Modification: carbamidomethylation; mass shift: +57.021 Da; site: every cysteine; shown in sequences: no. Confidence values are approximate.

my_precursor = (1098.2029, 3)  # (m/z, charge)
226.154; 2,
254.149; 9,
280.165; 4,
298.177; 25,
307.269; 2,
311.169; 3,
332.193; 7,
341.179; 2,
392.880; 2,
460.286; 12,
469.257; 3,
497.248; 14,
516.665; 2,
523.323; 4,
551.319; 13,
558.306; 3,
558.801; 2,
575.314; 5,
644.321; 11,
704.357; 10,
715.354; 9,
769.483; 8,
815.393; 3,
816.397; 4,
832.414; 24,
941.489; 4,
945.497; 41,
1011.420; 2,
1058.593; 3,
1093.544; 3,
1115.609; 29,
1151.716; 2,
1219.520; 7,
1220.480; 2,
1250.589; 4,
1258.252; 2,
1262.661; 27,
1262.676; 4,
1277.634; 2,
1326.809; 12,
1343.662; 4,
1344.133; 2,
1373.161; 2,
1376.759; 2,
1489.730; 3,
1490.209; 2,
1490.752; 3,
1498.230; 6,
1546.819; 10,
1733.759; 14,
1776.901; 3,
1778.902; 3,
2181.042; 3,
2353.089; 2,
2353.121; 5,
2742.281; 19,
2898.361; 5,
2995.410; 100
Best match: SPIPGVGWFATCQDTEGNLFGIIQEDKNAK
Confidence: 99%
Mods: only the fixed ones
Precursor error: -0.0 ppm
Intensity explained: 72%
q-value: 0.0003
Taxon: Nitrososphaera viennensis
Order not shown by the fragments: S1-I3, G5-V6, G7-F9, A10-D14, T15-E16, G17-L19, N28-K30
Assigned peaks: 2995.410 (y27) | 945.497 (y8) | 1115.609 (y10) | 298.177 (b3) | 832.414 (y7) | 2742.281 (y24) | 497.248 (int PGVGW) | 551.319 (b6) | 460.286 (y4) | 644.321 (int PGVGWF) | 704.357 (y6) | 1546.819 (y14) | 254.149 (int PGV) | 332.193 (y3) | 1498.230 (y27++) | 2898.361 (y26) | 575.314 (y5) | 280.165 (b3-H2O) | 1262.676 (y11) | 523.323 (a6) | 941.489 (b9) | 311.169 (int PGVG) | 815.393 (y7-NH3) | 1776.901 (y16) | 1058.593 (y9) | 558.306 (y10++)

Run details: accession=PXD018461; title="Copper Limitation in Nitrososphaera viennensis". Sample: Nitrososphaera viennensis EN76. The sample: strain: EN76; material: cells; treatment: copper limitation (TETA chelator); time: 13 days; extract: TRIzol protein extract. For digestion, trypsin was used. Spectrometer: Q Exactive Plus. Peaks come from MaxQuant's processed lists, in which most multiply charged fragments are given as 1+.